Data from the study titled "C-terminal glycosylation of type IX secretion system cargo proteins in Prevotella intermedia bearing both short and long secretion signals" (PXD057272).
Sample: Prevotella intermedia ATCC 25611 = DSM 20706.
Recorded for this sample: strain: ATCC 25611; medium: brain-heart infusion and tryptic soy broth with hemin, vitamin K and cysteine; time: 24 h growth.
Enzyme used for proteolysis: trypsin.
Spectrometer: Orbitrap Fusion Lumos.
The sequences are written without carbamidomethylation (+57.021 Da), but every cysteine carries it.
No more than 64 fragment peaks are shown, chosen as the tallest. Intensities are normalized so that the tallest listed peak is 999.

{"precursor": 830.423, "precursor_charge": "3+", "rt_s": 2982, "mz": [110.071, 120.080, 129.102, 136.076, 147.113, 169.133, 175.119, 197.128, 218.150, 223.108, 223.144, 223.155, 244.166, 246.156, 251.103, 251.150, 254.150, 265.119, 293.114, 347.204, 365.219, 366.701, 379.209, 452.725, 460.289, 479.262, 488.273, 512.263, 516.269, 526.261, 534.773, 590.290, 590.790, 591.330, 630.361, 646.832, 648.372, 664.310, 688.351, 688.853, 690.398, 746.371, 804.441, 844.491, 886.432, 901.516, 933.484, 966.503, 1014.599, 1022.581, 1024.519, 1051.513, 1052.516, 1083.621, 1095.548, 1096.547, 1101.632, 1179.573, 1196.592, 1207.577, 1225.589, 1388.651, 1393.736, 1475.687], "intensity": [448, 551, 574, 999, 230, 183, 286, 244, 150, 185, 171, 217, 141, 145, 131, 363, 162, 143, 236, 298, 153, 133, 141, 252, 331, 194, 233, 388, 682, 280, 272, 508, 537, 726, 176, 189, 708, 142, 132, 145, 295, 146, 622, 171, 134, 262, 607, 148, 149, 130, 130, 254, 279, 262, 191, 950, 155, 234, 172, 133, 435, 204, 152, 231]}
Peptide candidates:
#1 KTAFSIPVGISYEYENVMLTAR | fairly confident, 90%
Bonds covered: 15 of 21 | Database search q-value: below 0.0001 | Order taken from the database: K1-I6, P7-V8
Matched peaks:
- 175.119: y1
- 246.156: y2
- 347.204: y3
- 460.289: y4
- 591.330: y5
- 690.398: y6
- 804.441: y7
- 933.484: y8
- 1096.547: y9
- 1225.589: y10
- 1388.651: y11
- 1475.687: y12
- 648.372: b6
- 844.491: b8
- 901.516: b9
- 1014.599: b10
- 1101.632: b11
- 1393.736: b13
- 1207.577: y10-H2O
- 630.361: b6-H2O
- 1083.621: b11-H2O
- 688.853: b13-NH3++
- 169.133: internal PV-CO
- 197.128: internal PV
- 223.108: internal SY-CO
- 251.103: internal SY
- 254.150: internal PVG
- 265.119: internal YE-CO
- 293.114: internal YE
- 120.080: immonium F
- 136.076: immonium Y